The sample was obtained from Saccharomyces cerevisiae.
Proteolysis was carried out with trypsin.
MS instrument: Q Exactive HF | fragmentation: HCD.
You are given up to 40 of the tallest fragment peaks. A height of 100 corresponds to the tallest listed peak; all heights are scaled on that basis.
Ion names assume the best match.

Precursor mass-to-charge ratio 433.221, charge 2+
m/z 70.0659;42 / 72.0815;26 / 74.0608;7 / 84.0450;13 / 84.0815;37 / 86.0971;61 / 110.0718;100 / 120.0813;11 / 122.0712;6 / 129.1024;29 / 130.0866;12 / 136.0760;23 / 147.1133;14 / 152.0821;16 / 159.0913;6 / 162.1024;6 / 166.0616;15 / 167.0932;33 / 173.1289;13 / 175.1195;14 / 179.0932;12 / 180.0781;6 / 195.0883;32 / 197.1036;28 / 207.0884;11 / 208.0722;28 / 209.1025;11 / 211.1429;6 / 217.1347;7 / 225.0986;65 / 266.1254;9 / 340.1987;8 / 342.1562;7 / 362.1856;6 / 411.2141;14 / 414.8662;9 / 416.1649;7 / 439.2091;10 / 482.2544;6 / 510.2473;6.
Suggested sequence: no confident match
Observed mass: 864.427 Da